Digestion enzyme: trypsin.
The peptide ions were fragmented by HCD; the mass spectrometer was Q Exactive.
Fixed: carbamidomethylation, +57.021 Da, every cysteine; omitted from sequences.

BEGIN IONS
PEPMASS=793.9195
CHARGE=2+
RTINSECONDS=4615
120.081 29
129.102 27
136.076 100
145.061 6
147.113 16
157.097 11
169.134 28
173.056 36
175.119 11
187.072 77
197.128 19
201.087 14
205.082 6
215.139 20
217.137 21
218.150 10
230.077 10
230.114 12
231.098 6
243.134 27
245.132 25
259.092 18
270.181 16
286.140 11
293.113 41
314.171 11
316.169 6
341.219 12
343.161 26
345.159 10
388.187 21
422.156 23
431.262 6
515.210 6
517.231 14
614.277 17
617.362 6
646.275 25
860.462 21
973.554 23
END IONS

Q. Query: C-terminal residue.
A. Lysine, symbol K.

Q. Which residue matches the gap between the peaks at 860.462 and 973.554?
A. Subtraction gives 113.092, which matches the residue mass of leucine or isoleucine (L/I) (113.084).

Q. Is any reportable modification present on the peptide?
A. Yes, it bears carbamylation on the N-terminus.

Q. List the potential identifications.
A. {"[+43.0058]-EIDNVIGQLMNGLK": "probable, 90%"}

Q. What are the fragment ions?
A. y1+ +K = 147.113; y4+ +NGL = 431.262; y8+ = 860.462; y9+ +I = 973.554; b1+ +[+43.0058]-E = 173.056; b2+ +I = 286.140; b4+ +DN = 515.210; b5+ +V = 614.277; y1-H2O+ = 129.102; a1+ = 145.061